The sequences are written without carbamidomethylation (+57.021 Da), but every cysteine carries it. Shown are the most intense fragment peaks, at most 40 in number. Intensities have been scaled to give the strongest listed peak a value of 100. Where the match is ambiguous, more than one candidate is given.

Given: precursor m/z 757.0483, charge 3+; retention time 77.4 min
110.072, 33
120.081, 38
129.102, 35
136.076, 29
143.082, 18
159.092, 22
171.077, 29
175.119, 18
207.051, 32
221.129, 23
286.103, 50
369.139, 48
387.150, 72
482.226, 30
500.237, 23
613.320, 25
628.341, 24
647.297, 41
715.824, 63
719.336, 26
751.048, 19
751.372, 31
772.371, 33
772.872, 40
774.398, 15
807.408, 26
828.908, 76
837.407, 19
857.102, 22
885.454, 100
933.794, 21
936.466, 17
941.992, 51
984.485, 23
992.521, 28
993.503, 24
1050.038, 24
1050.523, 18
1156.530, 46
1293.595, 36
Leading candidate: (+26.02)-SGDTLLLLHHGDFSAEEVFR [0.70]
Explained peaks:
110.072, 33 "immonium H"
120.081, 38 "immonium F"
129.102, 35 "none"
136.076, 29 "none"
143.082, 18 "a2"
159.092, 22 "none"
171.077, 29 "b2"
175.119, 18 "y1"
207.051, 32 "none"
221.129, 23 "none"
286.103, 50 "b3"
369.139, 48 "b4-H2O"
387.150, 72 "b4"
482.226, 30 "b5-H2O"
500.237, 23 "b5"
613.320, 25 "b6"
628.341, 24 "none"
647.297, 41 "y11 2+"
715.824, 63 "y12 2+"
719.336, 26 "none"
751.048, 19 "parent-H2O 3+"
751.372, 31 "parent-NH3 3+"
772.371, 33 "y13 2+"
772.872, 40 "y13 2+ isotope"
774.398, 15 "none"
807.408, 26 "none"
828.908, 76 "y14 2+"
837.407, 19 "y7"
857.102, 22 "none"
885.454, 100 "y15 2+"
933.794, 21 "none"
936.466, 17 "none"
941.992, 51 "y16 2+"
984.485, 23 "y8"
992.521, 28 "y17 2+"
993.503, 24 "none"
1050.038, 24 "y18 2+"
1050.523, 18 "none"
1156.530, 46 "y10"
1293.595, 36 "y11"

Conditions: Sample source (organism): Mus musculus. Conditions of this sample: material: primary myoblasts; genotype: floxed control (Tnf flox); time: 2 days differentiation; extract: cytoplasmic protein fraction. Proteolytic enzyme: trypsin. Spectra from Orbitrap Exploris 480, fragmentation method HCD.